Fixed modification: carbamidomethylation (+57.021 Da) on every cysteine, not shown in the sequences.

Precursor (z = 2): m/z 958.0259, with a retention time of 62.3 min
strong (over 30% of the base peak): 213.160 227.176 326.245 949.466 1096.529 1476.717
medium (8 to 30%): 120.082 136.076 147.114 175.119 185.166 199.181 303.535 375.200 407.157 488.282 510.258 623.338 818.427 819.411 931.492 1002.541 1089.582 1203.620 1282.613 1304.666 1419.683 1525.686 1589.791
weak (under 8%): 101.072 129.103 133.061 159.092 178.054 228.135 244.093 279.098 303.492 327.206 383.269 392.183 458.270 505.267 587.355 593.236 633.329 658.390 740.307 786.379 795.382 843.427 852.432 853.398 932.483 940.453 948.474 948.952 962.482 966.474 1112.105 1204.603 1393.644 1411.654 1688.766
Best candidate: VLLLGDTNSALCAVLAER - secure
Modifications: only the fixed ones | Calculated monoisotopic mass: 1914.0244 Da | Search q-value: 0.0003 | Neutral mass: 1914.037 Da
Assigned peaks:
- y1, 175.119
- a2, 185.166
- b2, 213.160
- b3, 326.245
- y3, 375.200
- y4, 488.282
- y5, 587.355
- y6, 658.390
- y7, 818.427
- y16-NH3²⁺, 843.427
- y9, 1002.541
- y10, 1089.582
- y11, 1203.620
- y12, 1304.666
- y13, 1419.683
- y14, 1476.717
- y15, 1589.791

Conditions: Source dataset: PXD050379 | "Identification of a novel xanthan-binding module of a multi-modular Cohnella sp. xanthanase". The material is from Cohnella sp. Culture supernatants in LDS buffer, short NuPAGE run, in-gel trypsin digestion; nanoLC C18 110 min gradient on Q Exactive HF-X, positive DDA HCD; MaxQuant LFQ. Experimental condition: strain: 56 VKM B-36720; genome: JAZDQE000000000; material: culture supernatant (secretome); extract: in-gel tryptic digest. The proteins had been digested by trypsin. The technique used to fragment the peptides was HCD.